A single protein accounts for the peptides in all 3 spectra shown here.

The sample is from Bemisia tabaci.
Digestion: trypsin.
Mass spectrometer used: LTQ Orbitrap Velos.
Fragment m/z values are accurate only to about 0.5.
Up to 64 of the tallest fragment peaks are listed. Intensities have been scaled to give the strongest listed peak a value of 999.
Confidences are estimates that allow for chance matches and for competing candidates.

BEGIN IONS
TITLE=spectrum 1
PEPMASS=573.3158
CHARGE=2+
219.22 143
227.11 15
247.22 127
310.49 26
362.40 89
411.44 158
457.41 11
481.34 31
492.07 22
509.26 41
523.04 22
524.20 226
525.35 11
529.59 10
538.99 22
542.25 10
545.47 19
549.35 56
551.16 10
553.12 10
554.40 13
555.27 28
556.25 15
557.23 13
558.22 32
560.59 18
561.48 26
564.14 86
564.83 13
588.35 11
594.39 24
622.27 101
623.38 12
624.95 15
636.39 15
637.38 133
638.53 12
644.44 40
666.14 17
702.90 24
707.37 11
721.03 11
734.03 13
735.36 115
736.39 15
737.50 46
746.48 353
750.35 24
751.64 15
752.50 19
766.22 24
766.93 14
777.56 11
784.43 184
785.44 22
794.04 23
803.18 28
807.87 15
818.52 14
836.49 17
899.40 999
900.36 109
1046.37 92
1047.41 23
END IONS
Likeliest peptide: VFDFLITYK 0.99
Fragment annotation:
899.40: y7
524.20: y4
784.43: y6
411.44: y3
219.22: a2
637.38: y5
247.22: b2
735.36: b6
900.36: y7 isotope
622.27: b5
1046.37: y8
362.40: b3
564.14: prec-H2O++
509.26: b4
481.34: a4
594.39: a5
1047.41: y8 isotope
785.44: y6 isotope
736.39: b6 isotope
638.53: y5 isotope
623.38: b5 isotope
525.35: y4 isotope

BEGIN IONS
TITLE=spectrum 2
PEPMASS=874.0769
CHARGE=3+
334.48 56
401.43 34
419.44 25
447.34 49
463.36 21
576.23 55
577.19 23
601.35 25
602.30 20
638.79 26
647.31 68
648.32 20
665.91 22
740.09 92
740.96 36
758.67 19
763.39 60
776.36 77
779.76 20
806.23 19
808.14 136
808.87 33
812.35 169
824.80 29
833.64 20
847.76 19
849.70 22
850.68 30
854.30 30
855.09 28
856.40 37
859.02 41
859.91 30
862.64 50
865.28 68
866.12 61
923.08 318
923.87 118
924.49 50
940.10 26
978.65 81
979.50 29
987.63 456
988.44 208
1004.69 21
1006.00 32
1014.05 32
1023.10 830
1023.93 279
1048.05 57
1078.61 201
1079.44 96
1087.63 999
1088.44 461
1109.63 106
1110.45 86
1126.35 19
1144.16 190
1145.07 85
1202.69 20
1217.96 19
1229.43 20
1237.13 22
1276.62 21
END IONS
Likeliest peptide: ADFIEAEDDGNIFESVDHVALWK 0.99
Fragment annotation:
1087.63: y19++
1023.10: y18++
987.63: y17++
923.08: y16++
1078.61: y19-H2O++
1144.16: y20++
812.35: y21+++
808.14: y14++
978.65: y17-H2O++
776.36: b7
647.31: b6
576.23: b5
447.34: b4
577.19: b5 isotope
665.91: y11++
648.32: b6 isotope

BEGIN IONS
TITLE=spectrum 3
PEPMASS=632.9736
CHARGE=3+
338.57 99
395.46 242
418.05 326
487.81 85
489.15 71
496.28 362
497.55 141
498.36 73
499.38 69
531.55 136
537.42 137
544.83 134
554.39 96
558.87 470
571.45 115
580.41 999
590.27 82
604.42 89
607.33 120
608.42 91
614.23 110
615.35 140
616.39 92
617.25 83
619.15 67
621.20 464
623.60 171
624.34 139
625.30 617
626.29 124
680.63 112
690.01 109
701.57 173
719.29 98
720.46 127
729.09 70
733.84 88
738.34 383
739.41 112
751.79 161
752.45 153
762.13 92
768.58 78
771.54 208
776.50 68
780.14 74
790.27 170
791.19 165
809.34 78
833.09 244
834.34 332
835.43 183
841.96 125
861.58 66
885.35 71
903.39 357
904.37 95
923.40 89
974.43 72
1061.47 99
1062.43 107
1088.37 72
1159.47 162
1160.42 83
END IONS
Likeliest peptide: LTEMDEAIANALETGYR 0.99
Fragment annotation:
580.41: b11++
625.30: y5
738.34: y6
496.28: y4
903.39: b8
771.54: b15-H2O++
701.57: b13++
790.27: b7
1159.47: b11
751.79: b14++
544.83: b10++
841.96: y15++
626.29: y5 isotope
571.45: b11-H2O++
739.41: y6 isotope
719.29: b6
554.39: y10++
904.37: b8 isotope
923.40: y8
487.81: b9++
1160.42: b11 isotope
590.27: b5
809.34: y7
768.58: y14-H2O++
974.43: b9
1088.37: b10
885.35: b8-H2O

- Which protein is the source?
  NADP-dependent oxidoreductase domain-containing protein (BEMITA_LOCUS11961, A0A9P0AK84).

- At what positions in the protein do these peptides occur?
  LTEMDEAIANALETGYR (45-61), ADFIEAEDDGNIFESVDHVALWK (139-161), VFDFLITYK (321-329).

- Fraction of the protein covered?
  14% coverage, from 49 of 343 residues.